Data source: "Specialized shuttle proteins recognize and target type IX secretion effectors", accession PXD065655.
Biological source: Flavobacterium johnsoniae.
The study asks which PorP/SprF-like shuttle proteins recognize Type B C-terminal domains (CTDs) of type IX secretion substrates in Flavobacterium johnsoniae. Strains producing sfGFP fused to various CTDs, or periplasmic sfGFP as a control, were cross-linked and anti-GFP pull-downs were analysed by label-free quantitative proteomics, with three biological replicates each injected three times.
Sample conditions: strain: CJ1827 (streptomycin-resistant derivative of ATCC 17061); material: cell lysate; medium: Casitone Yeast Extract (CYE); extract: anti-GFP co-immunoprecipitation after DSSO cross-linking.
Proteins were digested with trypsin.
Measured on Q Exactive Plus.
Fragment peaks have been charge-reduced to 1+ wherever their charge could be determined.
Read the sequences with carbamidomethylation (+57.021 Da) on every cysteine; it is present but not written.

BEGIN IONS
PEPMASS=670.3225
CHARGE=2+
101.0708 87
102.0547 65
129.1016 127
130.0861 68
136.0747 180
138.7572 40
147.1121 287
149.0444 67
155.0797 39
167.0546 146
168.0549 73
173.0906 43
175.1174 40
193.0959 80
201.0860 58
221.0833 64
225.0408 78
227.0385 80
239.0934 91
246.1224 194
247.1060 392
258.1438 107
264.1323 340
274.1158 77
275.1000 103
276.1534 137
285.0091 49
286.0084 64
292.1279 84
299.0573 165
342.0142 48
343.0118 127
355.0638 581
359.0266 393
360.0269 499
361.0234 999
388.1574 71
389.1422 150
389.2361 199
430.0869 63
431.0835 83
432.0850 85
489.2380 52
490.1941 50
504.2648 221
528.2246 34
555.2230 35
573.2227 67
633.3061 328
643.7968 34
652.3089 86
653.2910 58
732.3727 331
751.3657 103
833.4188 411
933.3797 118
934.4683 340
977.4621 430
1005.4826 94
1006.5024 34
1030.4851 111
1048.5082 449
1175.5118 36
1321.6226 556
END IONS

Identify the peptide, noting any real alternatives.
QYNTTVEDLEK
How sure: 99%

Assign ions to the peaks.
  101.0708 a1
  102.0547 imm(E)
  129.1016 y1-H2O
  130.0861 y1-NH3
  136.0747 imm(Y)
  147.1121 y1
  258.1438 y2-H2O
  264.1323 a2
  274.1158 b2-H2O
  275.1000 b2-NH3
  276.1534 y2
  292.1279 b2
  388.1574 b3-H2O
  389.1422 b3-NH3
  389.2361 y3
  490.1941 b4-NH3
  504.2648 y4
  633.3061 y5
  732.3727 y6
  833.4188 y7
  934.4683 y8
  1048.5082 y9
  1175.5118 b10-H2O

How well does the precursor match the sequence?
With a calculated m/z of 670.3224, the error comes to +0.1 ppm.

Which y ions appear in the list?
y1, y2, y3, y4, y5, y6, y7, y8 and y9.

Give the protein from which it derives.
Peptidoglycan-binding protein (BKM63_12800, A0A1J7BRU3), residues 179 to 189; it is shared, with other genes numbering 1.